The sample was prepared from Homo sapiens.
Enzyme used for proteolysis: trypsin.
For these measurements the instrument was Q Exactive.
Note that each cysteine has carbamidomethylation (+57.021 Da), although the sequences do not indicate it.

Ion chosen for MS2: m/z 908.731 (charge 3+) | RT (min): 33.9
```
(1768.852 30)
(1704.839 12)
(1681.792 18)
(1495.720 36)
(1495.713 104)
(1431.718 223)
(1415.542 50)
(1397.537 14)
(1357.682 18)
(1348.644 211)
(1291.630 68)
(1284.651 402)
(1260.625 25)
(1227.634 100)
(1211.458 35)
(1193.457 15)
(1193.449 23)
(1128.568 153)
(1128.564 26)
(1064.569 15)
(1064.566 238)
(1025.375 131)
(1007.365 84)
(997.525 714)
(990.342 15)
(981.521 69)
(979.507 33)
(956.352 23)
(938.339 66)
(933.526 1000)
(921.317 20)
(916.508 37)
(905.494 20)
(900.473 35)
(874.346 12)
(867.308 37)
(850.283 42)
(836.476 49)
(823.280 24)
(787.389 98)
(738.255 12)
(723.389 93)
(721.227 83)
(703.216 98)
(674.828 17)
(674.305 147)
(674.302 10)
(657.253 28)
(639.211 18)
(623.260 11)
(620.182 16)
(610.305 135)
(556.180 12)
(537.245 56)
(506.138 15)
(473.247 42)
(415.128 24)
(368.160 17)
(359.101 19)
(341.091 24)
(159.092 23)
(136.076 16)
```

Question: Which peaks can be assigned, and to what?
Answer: y(4) (537.245), y(5) (674.305), y(6) (787.389), y(7) (900.473), y(8) (997.525), y(9) (1128.564), y(10) (1291.630), y(11) (1348.644), y(11)++ (674.828), y(12) (1495.720), y(13) (1681.792), b(6) (738.255), b(8) (956.352), y(4)-CH4SO (473.247), y(5)-CH4SO (610.305), y(6)-CH4SO (723.389), y(7)-CH4SO (836.476), y(8)-CH4SO (933.526), y(8)-H2O (979.507), y(9)-CH4SO (1064.566), y(10)-CH4SO (1227.634), y(11)-CH4SO (1284.651), y(12)-CH4SO (1431.718), y(14)-CH4SO (1704.839), b(3)-NH3 (359.101), b(4)-NH3 (506.138), b(5)-NH3 (620.182), b(6)-NH3 (721.227), b(7)-H2O (867.308), b(9)-H2O (1025.375), b(10)-H2O (1211.458), b(12)-H2O (1415.542), internal-FGY (368.160), imm(Y) (136.076), imm(W) (159.092)

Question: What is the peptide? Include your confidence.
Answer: QSCM(+15.99)NTFASWFGYMPLIHSQM(+15.99)R
Match confidence: 99%
Alternatives: -

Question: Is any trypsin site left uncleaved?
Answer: There are none.

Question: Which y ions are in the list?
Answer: y4, y5, y6, y7, y8, y9, y10, y11, y12 and y13.

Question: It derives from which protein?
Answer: Exostosin-1 (EXT1, Q16394), residues 702 to 723.

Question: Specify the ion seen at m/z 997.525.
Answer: The m/z 997.525 peak is y(8), meaning the last 8 residues (PLIHSQMR), charge 1+.